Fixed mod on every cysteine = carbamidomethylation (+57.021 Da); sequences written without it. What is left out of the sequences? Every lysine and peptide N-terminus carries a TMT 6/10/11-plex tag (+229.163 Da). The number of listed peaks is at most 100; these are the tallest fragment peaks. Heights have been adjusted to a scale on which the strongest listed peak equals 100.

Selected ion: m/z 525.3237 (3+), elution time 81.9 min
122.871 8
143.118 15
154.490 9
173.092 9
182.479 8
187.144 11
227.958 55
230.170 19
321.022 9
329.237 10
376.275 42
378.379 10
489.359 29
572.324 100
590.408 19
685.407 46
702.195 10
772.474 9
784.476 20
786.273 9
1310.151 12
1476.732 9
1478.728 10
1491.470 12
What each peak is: 376.275 is y1 +K, 489.359 is y2 +L, 590.408 is y3 +T, 329.237 is b1 +V, 572.324 is b3 +QD, 685.407 is b4 +L, 784.476 is b5 +V, 772.474 is y5-H2O, 173.092 is int AT, 230.170 is tag ion
Peptide matches:
  VQDLVEATLK, 0.99
Chemical formula: C65[13C]8H126N14[15N]2O21
Precursor error: +0.0 ppm
Matched intensity: 62%
Protein: Pyruvate dehydrogenase E1 component subunit beta, mitochondrial (Pdhb, Q7K5K3)
Position in protein: 342-351
Protein's organism: Drosophila melanogaster

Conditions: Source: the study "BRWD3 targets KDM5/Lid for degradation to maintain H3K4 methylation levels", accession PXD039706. This sample is of Drosophila melanogaster origin. Conditions of this sample: material: embryos; time: 18-24 h after egg laying; extract: anti-HA immunoprecipitation; mixed conditions: BRWD3-HA IP and Oregon-R control IP, 3 replicates each. Proteins were proteolysed with trypsin. MS instrument: Orbitrap Fusion | fragmentation: HCD.